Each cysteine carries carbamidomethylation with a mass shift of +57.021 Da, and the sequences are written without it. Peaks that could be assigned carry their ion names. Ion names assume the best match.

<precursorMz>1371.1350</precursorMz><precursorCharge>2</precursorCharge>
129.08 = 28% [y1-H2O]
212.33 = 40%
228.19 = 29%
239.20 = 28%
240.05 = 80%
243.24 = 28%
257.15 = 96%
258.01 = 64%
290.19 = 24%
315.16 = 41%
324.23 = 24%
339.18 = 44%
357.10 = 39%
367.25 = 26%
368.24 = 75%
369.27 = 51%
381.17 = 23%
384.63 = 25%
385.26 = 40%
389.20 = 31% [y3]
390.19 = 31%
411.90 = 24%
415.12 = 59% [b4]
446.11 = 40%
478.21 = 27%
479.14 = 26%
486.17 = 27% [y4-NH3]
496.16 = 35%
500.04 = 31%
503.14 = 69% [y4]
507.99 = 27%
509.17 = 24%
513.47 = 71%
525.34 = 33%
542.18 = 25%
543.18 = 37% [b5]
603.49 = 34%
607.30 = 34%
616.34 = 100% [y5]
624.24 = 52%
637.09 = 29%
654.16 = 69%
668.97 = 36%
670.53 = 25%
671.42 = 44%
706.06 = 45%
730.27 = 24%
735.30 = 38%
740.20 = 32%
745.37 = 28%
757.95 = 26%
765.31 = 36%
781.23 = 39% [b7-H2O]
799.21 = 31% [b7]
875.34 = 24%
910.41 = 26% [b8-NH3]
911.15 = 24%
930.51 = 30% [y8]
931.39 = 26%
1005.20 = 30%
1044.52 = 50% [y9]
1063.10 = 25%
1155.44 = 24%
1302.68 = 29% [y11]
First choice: DGNQQQQQQQQQEENGEQINLEK, probability 90%
Modifications: none | Formula: C108H173N37O47 | Theoretical neutral mass: 2740.2285 Da | Explained intensity: 23% | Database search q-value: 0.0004 | Source protein: Serine/threonine-protein kinase HAL5 (HAL5, P38970) | Species: Saccharomyces cerevisiae

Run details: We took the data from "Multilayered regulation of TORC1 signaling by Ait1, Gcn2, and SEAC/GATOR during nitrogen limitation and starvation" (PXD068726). This sample is of Saccharomyces cerevisiae origin. The peptides come from proteins digested with trypsin. Spectrometer: Orbitrap Fusion Lumos. Fragments were measured at unit resolution, so match them within 0.5 m/z.